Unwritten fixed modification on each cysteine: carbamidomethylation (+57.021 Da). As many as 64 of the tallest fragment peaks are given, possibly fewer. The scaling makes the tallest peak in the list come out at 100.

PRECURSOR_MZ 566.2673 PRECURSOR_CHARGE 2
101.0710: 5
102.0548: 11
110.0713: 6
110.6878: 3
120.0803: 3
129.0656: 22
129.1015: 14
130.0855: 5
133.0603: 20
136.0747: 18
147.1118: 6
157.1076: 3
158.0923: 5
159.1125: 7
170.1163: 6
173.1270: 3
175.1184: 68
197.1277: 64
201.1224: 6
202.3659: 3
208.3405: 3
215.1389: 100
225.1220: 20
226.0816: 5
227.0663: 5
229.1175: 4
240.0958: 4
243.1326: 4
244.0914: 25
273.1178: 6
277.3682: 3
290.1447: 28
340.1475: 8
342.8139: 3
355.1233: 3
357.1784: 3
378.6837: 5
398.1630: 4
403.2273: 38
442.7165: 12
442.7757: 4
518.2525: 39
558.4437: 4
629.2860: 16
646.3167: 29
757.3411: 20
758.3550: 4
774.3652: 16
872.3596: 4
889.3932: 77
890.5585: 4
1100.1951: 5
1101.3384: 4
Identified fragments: 215.1389 is a2; 889.3932 is y7; 175.1184 is y1; 518.2525 is y4; 403.2273 is y3; 646.3167 is y5; 290.1447 is y2; 244.0914 is int(DQ); 225.1220 is b2-H2O; 757.3411 is y6-NH3; 629.2860 is y5-NH3; 774.3652 is y6; 102.0548 is a1; 340.1475 is b3-H2O; 201.1224 is int(ID-CO); 273.1178 is y2-NH3; 378.6837 is y6-H2O²⁺; 101.0710 is imm(Q); 158.0923 is y1-NH3; 872.3596 is y7-NH3; 229.1175 is int(ID); 243.1326 is b2; 157.1076 is y1-H2O
Putative peptide: EIDQQDIDR [0.99]
Molecular formula: C45H74N14O20
Monoisotopic mass: 1130.5204 Da
Precursor error: -0.3 ppm
Share of listed intensity explained: 68%
Cleavages seen: 7 of 8
Protein: Cell division protein FtsA (ftsA, A0AA87NKH5)
Protein positions: 103-111

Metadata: Experimental condition: material: cell pellet. Proteins were subjected to digestion with trypsin. The measurements were made on Q Exactive.